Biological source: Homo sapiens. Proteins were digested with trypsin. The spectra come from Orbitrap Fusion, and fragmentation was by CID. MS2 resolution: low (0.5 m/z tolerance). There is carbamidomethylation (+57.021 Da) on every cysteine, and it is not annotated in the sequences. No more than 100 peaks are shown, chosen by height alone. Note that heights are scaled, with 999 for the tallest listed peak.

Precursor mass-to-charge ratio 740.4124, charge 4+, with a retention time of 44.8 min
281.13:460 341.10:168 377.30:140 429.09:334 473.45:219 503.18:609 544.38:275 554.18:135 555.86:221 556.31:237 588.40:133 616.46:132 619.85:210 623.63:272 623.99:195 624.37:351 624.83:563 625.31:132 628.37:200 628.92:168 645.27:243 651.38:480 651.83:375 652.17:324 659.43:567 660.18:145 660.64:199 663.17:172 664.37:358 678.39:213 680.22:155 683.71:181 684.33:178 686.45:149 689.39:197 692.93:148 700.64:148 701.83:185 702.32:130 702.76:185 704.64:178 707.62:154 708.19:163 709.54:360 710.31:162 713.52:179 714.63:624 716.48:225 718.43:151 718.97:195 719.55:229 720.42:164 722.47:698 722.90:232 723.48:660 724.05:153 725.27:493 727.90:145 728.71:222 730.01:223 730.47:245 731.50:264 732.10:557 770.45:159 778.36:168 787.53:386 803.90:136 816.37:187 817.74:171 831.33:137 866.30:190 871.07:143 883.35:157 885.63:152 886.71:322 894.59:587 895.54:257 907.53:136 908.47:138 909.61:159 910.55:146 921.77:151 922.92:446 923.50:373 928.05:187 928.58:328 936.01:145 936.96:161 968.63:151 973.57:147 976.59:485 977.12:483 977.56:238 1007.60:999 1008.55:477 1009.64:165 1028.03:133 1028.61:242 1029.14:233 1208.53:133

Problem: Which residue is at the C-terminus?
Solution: Lysine, K.

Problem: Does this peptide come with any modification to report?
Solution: Yes, list cyclisation to pyroglutamate on the N-terminus.

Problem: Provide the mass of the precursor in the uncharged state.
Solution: Take the m/z, subtract 1.00728, multiply what remains by 4, and you get 2957.620 Da.

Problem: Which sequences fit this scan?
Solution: (-17.03)-QAESERPILPANQKLITLSVQDAPTKK
Confidence in the match: 99%
Alternatives: none in contention

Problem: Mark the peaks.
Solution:
b9	1007.60
b8	894.59
y6	659.43
y18++	976.59
b9 isotope	1008.55
y7	787.53
y18+++	651.83
b13++	709.54
y8 or b16++	886.71
y5	544.38
b8 isotope	895.54
y4	473.45
y17++ or b17-H2O++	928.05
b6	684.33
y13++	707.62
y9	973.57
b22++	1208.53
b11++	588.40

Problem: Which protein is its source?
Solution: Microprocessor complex subunit DGCR8 (DGCR8, Q8WYQ5), residues 475 to 501.

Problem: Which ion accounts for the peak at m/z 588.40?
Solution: m/z 588.40 corresponds to b11++, i.e. the first 11 residues (QAESERPILPA), charge 2+.

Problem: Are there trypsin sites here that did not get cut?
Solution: 2 left uncut: after K14 and K26.